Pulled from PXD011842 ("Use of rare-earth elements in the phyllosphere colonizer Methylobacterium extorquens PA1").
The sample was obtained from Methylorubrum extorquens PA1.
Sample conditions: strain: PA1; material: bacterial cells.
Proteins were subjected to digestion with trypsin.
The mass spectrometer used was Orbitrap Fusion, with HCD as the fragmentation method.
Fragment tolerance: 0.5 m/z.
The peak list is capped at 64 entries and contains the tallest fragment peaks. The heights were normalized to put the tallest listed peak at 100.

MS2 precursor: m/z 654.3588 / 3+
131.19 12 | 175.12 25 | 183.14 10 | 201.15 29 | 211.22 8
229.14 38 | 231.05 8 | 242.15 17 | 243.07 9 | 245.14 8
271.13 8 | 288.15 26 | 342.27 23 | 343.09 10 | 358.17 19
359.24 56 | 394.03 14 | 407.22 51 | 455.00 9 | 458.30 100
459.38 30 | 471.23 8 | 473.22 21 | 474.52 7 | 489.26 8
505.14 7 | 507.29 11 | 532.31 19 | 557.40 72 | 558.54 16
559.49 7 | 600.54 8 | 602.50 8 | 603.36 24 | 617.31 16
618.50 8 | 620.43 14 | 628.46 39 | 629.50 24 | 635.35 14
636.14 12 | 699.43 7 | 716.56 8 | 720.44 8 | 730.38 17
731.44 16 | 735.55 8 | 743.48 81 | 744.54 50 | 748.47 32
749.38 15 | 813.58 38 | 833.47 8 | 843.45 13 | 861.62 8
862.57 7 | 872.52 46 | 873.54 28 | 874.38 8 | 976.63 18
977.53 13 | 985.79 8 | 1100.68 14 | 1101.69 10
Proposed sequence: LQTEYLIDLEDAVVAIR, confident, 99%
Modified residues: none; Mass error: +1.5 ppm; Bond coverage: 13 of 16; Order not fixed by the main ion series: L1-Q2, T3-Y5
Peak identities: y_1+ at 175.12, b_2+ at 242.15, y_2-NH3+ at 271.13, y_2+ at 288.15, y_3-NH3+ at 342.27, y_3+ at 359.24, y_4+ at 458.30, y_4+ isotope at 459.38, y_5+ at 557.40, y_5+ isotope at 558.54, b_5-H2O+ at 617.31, b_5-H2O+ isotope at 618.50, y_6+ at 628.46, b_5+ at 635.35, a_6+ at 720.44, b_6-H2O+ at 730.38, y_7+ at 743.48, y_7+ isotope at 744.54, b_6+ at 748.47, b_6+ isotope at 749.38, a_7+ at 833.47, b_7-H2O+ at 843.45, b_7+ at 861.62, y_8+ at 872.52, y_8+ isotope at 873.54, b_8+ at 976.63, b_8+ isotope at 977.53, y_10+ at 1100.68, y_10+ isotope at 1101.69